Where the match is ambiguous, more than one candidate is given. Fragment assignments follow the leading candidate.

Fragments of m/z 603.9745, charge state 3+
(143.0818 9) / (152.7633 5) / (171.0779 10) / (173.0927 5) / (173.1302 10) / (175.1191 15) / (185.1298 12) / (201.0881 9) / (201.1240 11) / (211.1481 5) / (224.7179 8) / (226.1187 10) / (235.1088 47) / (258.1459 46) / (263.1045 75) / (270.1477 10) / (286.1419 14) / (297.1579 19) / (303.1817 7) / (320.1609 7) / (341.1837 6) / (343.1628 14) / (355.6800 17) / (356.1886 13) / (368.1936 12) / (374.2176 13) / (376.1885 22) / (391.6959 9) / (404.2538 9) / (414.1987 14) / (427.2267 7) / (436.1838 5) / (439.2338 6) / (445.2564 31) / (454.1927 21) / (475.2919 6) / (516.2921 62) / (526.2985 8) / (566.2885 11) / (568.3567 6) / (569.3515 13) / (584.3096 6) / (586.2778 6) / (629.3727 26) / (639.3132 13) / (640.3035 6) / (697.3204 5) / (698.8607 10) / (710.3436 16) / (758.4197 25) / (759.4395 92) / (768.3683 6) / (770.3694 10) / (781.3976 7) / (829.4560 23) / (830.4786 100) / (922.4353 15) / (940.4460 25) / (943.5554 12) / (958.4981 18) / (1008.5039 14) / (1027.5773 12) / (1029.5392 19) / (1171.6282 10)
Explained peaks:
175.1191  y1
303.1817  y2
374.2176  y3
445.2564  y4
516.2921  y5
629.3727  y6
758.4197  y7
829.4560  y8
958.4981  y9
1029.5392  y10
1171.6282  y12
698.8607  y14²⁺
286.1419  b2
343.1628  b3
414.1987  b4
639.3132  b6
710.3436  b7
781.3976  b8
258.1459  a2
226.1187  int(GAP)
297.1579  int(APQ)
368.1936  int(APQA)
439.2338  int(PQAAA)
Possible sequences:
#1 (cam)-DLGAPQAAAEAELAAAQR	65%
#2 anything else	35%
Observed mass: 1808.902 Da

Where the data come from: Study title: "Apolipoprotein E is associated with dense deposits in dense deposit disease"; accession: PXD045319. Sample: Homo sapiens. Recorded for this sample: material: laser-microdissected glomeruli (FFPE kidney biopsy); clinical group: dense deposit disease. Proteins were proteolysed with trypsin.